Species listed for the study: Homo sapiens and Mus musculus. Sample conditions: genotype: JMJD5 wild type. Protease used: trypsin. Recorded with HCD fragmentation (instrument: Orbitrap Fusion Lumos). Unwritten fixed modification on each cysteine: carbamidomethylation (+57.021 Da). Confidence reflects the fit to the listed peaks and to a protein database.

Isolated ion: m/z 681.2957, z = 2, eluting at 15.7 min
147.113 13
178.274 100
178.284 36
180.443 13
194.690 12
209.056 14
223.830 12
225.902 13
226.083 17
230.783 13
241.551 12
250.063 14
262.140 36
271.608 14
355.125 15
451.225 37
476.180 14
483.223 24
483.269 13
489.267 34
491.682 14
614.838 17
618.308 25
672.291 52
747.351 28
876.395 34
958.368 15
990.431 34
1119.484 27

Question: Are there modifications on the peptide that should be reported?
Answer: No modification to report.

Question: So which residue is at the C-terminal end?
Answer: Lysine, i.e. K.

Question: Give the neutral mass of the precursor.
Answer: That works out to 1360.577 Da: (m/z − 1.00728) × 2.

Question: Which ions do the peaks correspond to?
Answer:
- 147.113: y1
- 226.083: b2-NH3
- 262.140: y2
- 355.125: b3-NH3
- 489.267: y4
- 618.308: y5
- 672.291: precursor-H2O++
- 747.351: y6
- 876.395: y7
- 990.431: y8
- 1119.484: y9

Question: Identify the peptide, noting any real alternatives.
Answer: QNENEEENLDK, probability 99%

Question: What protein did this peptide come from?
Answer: ATP-dependent RNA helicase DDX24 (DDX24, Q9GZR7, Homo sapiens), residues 353 to 363.

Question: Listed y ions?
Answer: y1, y2, y4, y5, y6, y7, y8 and y9.

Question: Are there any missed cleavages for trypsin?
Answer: None were missed.

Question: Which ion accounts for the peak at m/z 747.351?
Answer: m/z 747.351 = y6; the last 6 residues (EENLDK), charge 1+.